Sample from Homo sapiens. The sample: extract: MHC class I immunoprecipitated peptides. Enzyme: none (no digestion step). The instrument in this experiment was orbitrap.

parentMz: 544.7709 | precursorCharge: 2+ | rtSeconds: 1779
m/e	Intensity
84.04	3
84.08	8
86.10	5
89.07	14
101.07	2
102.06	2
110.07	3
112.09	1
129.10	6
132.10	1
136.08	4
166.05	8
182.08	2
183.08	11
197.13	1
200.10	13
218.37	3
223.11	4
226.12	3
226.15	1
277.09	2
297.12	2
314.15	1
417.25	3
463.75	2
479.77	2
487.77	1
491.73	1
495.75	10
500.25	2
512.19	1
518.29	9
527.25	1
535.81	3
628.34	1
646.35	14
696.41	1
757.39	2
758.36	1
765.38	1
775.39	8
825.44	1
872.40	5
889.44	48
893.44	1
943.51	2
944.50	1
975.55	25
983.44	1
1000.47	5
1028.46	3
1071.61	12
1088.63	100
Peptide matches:
  AQNEQTREL (0.99)
Share of listed intensity explained: 37%; Bond coverage: 6 of 8; Taxon: Homo sapiens; Residues the ladder does not order: A1-Q2, R7-E8
Fragment annotation: 132.10 y1 +L | 417.25 y3 +RE | 518.29 y4 +T | 646.35 y5 +Q | 775.39 y6 +E | 889.44 y7 +N | 200.10 b2 +AQ | 314.15 b3 +N | 628.34 y5-18 | 757.39 y6-18 | 872.40 y7-17 | 1000.47 y8-17 | 183.08 b2-17 | 297.12 b3-17 | 84.04 immonium E-18 | 86.10 immonium L/I | 101.07 immonium Q | 102.06 immonium E | 112.09 immonium R-17